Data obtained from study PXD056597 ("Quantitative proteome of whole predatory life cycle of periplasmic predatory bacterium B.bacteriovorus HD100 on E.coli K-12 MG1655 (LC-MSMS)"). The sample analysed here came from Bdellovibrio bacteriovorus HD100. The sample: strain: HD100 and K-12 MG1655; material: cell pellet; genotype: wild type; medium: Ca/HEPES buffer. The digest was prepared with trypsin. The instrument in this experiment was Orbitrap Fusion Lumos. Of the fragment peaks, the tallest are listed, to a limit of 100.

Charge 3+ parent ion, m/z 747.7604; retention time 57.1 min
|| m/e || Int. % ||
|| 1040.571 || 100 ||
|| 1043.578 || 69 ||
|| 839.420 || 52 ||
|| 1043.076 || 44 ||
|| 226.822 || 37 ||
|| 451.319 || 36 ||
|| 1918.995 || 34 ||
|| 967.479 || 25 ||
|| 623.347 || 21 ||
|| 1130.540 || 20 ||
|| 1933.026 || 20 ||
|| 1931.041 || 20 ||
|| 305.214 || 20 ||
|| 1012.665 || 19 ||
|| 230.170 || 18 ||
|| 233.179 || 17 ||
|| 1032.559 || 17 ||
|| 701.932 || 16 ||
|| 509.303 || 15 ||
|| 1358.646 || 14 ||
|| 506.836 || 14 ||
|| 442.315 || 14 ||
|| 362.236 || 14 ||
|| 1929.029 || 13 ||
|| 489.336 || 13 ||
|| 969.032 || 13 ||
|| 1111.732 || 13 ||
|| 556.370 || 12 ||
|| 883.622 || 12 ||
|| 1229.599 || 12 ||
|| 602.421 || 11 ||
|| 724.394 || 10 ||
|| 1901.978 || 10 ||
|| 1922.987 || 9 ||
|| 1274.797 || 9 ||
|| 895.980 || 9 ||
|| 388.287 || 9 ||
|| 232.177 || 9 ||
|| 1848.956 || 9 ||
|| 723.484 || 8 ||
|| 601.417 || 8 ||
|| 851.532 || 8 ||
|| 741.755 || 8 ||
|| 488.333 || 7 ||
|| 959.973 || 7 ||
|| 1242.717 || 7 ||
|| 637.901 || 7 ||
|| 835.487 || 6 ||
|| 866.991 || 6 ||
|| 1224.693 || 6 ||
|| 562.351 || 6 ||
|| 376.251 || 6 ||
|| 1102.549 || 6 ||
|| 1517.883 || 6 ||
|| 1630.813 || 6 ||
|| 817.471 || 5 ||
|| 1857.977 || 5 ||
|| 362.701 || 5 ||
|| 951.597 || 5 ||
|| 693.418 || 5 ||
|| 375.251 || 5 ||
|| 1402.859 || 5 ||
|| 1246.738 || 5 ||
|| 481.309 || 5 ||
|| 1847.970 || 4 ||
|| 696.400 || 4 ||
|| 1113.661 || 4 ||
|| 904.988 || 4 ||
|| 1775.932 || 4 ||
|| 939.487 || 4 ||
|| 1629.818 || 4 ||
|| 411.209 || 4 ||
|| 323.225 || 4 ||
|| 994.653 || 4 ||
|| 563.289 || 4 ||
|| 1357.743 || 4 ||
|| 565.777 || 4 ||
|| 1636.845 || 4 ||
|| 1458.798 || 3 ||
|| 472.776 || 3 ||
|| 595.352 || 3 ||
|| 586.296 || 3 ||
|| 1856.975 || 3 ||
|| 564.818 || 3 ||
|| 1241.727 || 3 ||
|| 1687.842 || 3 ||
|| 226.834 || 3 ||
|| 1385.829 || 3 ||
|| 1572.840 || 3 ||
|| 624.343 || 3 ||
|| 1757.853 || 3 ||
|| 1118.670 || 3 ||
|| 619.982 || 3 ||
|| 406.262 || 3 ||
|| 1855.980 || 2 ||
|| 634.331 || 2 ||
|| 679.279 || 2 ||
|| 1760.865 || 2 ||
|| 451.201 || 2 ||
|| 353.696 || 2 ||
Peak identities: y1 at 451.319 | y2 at 883.622 | y2^2 at 442.315 | y3 at 1012.665 | y3^2 at 506.836 | y4 at 1111.732 | y4^2 at 556.370 | y5 at 1274.797 | y5^2 at 637.901 | y6 at 1402.859 | y6^2 at 701.932 | y7 at 1517.883 | y9^2 at 866.991 | b1 at 362.236 | b2 at 509.303 | b3 at 623.347 | b4 at 724.394 | b5 at 839.420 | b6 at 967.479 | b7 at 1130.540 | b9 at 1358.646 | b10^2 at 895.980 | y3-18 at 994.653 | y6-17 at 1385.829 | y6-17^2 at 693.418 | a2 at 481.309 | a3 at 595.352 | a4 at 696.400 | a6 at 939.487 | a7 at 1102.549 | prec-18^3 at 741.755 | intact tag at 305.214
Proposed sequence: (tmtpro)-GFNTDQYVEK(tmtpro)K(tmtpro) (0.99)
Mods: a TMTpro tag on the N-terminus, a TMTpro tag on K10 and a TMTpro tag on K11; Formula: C83[13C]21H164N18[15N]6O29; Calculated monoisotopic mass: 2240.2623 Da; Matched intensity: 37%; Backbone bonds with an ion: 10 of 10; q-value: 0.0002; Protein: 3-oxoacyl-[acyl-carrier-protein] synthase 2 (fabF, Q6MLJ9); Species: Bdellovibrio bacteriovorus; Residues the ladder does not order: none